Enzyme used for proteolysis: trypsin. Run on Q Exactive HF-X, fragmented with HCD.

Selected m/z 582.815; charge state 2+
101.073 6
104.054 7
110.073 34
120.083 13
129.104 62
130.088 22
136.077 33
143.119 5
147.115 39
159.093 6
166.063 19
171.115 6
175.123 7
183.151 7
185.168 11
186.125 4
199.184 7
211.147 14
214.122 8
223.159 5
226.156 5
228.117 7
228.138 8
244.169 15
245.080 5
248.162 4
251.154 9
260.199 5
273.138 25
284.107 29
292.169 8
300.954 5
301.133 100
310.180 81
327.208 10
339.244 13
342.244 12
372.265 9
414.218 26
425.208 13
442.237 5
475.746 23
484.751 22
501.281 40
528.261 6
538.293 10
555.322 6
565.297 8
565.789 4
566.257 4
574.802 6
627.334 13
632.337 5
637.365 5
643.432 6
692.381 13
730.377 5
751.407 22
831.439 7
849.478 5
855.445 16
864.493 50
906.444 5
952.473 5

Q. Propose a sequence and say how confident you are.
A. YHLNVLDYK (confidence 99%)

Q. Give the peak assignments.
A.
110.073 → Imm-H
129.104 → y1-H2O
130.088 → y1-NH3
136.077 → Imm-Y
147.115 → y1
186.125 → int(NV-CO)
214.122 → int(NV)
223.159 → int(HL-CO)
228.138 → int(LN)
251.154 → int(HL)
273.138 → a2
292.169 → y2-H2O
301.133 → b2
310.180 → y2
327.208 → int(LNV)
414.218 → b3
425.208 → y3
442.237 → int(NVLD)
501.281 → y8++
528.261 → b4
538.293 → y4
627.334 → b5
637.365 → y5
751.407 → y6
855.445 → b7
864.493 → y7

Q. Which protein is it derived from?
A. Beta-lactamase class C and other penicillin binding proteins (C122C_0960, A0A9Q3XUF8, Leuconostoc gasicomitatum), residues 242 to 250.

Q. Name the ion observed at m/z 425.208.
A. The ion y3 gives the peak at m/z 425.208; it corresponds to the last 3 residues (DYK), charge 1+.

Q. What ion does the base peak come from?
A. mz=301.133; ion=b2; description=the first 2 residues (YH), charge 1+